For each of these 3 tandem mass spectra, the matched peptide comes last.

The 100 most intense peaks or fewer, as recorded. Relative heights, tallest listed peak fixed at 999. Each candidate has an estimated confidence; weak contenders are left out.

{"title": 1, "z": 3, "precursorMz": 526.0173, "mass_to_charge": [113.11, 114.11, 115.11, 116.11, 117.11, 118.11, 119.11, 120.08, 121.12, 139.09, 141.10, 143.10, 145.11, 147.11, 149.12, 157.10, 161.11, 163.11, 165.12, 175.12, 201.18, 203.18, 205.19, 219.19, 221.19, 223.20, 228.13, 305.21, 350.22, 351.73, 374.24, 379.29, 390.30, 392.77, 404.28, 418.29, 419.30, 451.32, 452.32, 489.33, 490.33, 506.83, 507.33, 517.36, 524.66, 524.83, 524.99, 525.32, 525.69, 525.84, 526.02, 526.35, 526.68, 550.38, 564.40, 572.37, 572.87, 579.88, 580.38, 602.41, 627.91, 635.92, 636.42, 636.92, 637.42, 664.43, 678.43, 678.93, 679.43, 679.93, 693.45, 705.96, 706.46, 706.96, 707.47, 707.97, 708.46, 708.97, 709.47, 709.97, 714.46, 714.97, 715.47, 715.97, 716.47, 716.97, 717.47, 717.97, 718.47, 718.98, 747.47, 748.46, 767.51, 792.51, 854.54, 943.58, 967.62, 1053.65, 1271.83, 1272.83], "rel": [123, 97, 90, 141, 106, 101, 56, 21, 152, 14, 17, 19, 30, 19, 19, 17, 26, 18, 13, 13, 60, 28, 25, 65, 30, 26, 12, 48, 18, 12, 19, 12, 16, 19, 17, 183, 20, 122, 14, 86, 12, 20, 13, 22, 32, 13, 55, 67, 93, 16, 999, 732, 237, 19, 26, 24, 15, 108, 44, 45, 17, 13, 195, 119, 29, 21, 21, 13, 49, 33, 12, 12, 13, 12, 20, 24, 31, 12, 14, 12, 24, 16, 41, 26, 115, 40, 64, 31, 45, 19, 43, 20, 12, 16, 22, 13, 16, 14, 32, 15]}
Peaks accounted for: {"451.32": "y1 +K(itraq8)", "564.40": "y2 +L", "693.45": "y3 +E", "792.51": "y4 +V", "579.88": "y7++ +PIR", "418.29": "b1 +(itraq8)-L", "392.77": "b4++ +PIR", "506.83": "b6++ +VE", "767.51": "b4-NH3", "390.30": "a1", "526.02": "prec+++", "305.21": "tag ion", "113.11": "reporter ion", "114.11": "reporter ion", "115.11": "reporter ion", "116.11": "reporter ion", "117.11": "reporter ion", "118.11": "reporter ion", "119.11": "reporter ion", "121.12": "reporter ion", "419.30": "b1 isotope", "452.32": "y1 isotope", "507.33": "b6++ isotope", "526.35": "prec+++ isotope", "526.68": "prec+++ 2nd isotope", "580.38": "y7++ isotope"}
Suggested sequence: (itraq8)-LPIRVELK(itraq8) [99%]
Error: -2.1 ppm; Share of listed intensity explained: 60%; Bonds covered: 5 of 7; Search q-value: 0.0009; Protein's organism: Phaeodactylum tricornutum; Neutral mass: 1575.030 Da

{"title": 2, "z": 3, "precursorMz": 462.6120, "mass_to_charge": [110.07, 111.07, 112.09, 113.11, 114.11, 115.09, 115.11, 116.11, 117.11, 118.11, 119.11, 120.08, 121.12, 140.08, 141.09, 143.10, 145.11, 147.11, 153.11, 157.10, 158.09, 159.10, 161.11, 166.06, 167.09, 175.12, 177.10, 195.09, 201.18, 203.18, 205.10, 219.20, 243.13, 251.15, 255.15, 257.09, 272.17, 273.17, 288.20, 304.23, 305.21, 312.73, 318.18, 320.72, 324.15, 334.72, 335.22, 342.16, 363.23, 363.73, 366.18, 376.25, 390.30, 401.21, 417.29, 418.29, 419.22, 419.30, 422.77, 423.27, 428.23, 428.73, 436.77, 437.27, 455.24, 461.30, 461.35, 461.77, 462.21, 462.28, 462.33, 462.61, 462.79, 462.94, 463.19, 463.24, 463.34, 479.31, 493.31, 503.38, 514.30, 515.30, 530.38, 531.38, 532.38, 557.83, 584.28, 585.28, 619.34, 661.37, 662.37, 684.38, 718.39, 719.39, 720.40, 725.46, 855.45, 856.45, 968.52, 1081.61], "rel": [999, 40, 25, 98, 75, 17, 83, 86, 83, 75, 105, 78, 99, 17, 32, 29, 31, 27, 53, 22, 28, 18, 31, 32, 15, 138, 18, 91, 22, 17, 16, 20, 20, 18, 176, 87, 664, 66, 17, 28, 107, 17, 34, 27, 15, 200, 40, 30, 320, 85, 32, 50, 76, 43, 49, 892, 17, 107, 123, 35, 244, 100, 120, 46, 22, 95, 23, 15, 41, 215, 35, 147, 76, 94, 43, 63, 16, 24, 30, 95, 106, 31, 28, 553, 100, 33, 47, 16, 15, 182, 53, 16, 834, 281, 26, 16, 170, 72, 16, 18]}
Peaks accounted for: {"175.12": "y1 +R", "272.17": "y2 +P", "401.21": "y3 +E", "514.30": "y4 +I", "661.37": "y5 +F", "718.39": "y6 +G", "855.45": "y7 +H", "428.23": "y7++", "968.52": "y8 +I", "418.29": "b1 +(itraq8)-L", "531.38": "b2 +I", "334.72": "b3++ +H", "725.46": "b4 +G", "363.23": "b4++", "436.77": "b5++ +F", "493.31": "b6++ +I", "557.83": "b7++ +E", "158.09": "y1-NH3", "255.15": "y2-NH3", "419.22": "y7-H2O++", "390.30": "a1", "503.38": "a2", "462.61": "prec+++", "167.09": "internal HG-CO", "177.10": "internal GF-CO", "195.09": "internal HG", "205.10": "internal GF", "243.13": "internal IE", "251.15": "internal IH", "318.18": "internal GFI", "342.16": "internal HGF", "455.24": "internal IHGF", "110.07": "Imm-H", "112.09": "Imm-R-NH3", "305.21": "tag ion", "113.11": "reporter ion", "114.11": "reporter ion", "115.11": "reporter ion", "116.11": "reporter ion", "117.11": "reporter ion", "118.11": "reporter ion", "119.11": "reporter ion", "121.12": "reporter ion", "111.07": "Imm-H isotope", "273.17": "y2 isotope", "335.22": "b3++ isotope", "363.73": "b4++ isotope", "419.30": "b1 isotope", "428.73": "y7++ isotope", "437.27": "b5++ isotope", "462.94": "prec+++ isotope", "515.30": "y4 isotope", "532.38": "b2 isotope", "662.37": "y5 isotope", "719.39": "y6 isotope", "720.40": "y6 2nd isotope", "856.45": "y7 isotope"}
Suggested sequence: (itraq8)-LIHGFIEPR [99%]
Error: +0.6 ppm; Share of listed intensity explained: 83%; Bonds covered: 8 of 8; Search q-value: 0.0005; Protein's organism: Phaeodactylum tricornutum; Neutral mass: 1384.814 Da

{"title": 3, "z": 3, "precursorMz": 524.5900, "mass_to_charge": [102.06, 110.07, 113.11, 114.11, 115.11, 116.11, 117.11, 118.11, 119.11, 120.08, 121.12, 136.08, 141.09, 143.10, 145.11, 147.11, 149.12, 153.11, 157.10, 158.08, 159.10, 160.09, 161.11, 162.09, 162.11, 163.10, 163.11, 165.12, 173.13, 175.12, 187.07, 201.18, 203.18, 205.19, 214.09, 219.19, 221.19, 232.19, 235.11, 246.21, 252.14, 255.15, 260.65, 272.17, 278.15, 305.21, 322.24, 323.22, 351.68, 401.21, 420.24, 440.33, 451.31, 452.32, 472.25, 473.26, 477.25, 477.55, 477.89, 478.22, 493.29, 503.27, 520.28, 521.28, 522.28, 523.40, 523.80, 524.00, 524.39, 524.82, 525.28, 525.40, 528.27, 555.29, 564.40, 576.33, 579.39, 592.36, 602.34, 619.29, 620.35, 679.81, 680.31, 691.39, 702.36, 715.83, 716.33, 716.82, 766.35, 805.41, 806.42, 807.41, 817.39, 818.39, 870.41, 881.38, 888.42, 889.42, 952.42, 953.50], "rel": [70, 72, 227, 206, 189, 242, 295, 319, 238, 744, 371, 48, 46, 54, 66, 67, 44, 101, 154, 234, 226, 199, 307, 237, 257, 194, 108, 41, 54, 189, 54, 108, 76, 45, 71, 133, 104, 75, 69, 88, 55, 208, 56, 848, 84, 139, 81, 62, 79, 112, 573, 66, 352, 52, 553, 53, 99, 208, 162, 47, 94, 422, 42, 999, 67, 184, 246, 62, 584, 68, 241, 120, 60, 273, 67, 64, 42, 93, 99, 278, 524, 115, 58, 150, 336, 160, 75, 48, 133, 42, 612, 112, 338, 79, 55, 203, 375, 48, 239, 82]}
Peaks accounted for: {"175.12": "y1 +R", "272.17": "y2 +P", "401.21": "y3 +E", "472.25": "y4 +A", "619.29": "y5 +M(ox)", "766.35": "y6 +F", "881.38": "y7 +D", "952.42": "y8 +A", "420.24": "b1 +(itraq8)-D", "521.28": "b2 +T", "620.35": "b3 +V", "691.39": "b4 +A", "806.42": "b5 +D", "255.15": "y2-NH3", "555.29": "y5-CH4SO", "702.36": "y6-CH4SO", "817.39": "y7-CH4SO", "888.42": "y8-CH4SO", "503.27": "b2-H2O", "602.34": "b3-H2O", "493.29": "a2", "592.36": "a3", "187.07": "internal AD", "102.06": "Imm-E", "305.21": "tag ion", "113.11": "reporter ion", "114.11": "reporter ion", "115.11": "reporter ion", "116.11": "reporter ion", "117.11": "reporter ion", "118.11": "reporter ion", "119.11": "reporter ion", "121.12": "reporter ion", "473.26": "y4 isotope", "807.41": "b5 isotope", "818.39": "y7-CH4SO isotope", "889.42": "y8-CH4SO isotope"}
Suggested sequence: (itraq8)-DTVADFM(ox)AEPR [99%]
Error: -7.8 ppm; Share of listed intensity explained: 57%; Bonds covered: 10 of 10; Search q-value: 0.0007; Protein's organism: Phaeodactylum tricornutum; Neutral mass: 1570.748 Da

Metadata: Origin (species): Phaeodactylum tricornutum. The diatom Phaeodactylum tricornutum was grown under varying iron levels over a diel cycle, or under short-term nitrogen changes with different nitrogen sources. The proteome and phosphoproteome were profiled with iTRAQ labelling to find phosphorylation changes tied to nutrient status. Digestion was done with trypsin. MS/MS acquired on LTQ Orbitrap Velos.